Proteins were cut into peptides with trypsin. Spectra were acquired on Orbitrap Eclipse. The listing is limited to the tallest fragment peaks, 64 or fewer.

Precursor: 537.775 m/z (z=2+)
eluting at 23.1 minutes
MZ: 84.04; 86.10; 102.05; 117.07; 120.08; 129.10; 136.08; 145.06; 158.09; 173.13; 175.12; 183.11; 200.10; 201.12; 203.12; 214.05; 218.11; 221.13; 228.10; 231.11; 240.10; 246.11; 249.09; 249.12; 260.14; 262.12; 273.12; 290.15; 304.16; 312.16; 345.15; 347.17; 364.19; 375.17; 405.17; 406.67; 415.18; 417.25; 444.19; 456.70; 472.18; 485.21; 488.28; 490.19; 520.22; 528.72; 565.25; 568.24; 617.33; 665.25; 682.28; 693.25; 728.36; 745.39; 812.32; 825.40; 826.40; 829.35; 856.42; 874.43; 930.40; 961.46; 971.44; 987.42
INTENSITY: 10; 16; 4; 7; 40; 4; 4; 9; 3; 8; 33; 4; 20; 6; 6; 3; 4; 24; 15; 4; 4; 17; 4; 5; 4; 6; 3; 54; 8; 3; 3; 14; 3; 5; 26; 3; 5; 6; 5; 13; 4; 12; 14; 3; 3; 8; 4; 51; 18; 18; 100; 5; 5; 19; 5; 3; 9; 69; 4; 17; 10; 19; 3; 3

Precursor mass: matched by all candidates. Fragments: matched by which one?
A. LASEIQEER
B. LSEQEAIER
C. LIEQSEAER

Which one? B, LSEQEAIER. Compare the matched b and y ions: 3 for A, 9 for B and 3 for C.

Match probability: 0.99
Explained peaks: 175.12 [y1], 304.16 [y2], 417.25 [y3], 488.28 [y4], 617.33 [y5], 745.39 [y6], 874.43 [y7], 961.46 [y8], 201.12 [b2], 158.09 [y1-NH3], 728.36 [y6-NH3], 364.19 [y6-H2O^2+], 856.42 [y7-H2O], 183.11 [b2-H2O], 312.16 [b3-H2O], 173.13 [a2], 84.04 [immonium E-H2O], 86.10 [immonium L/I], 102.05 [immonium E]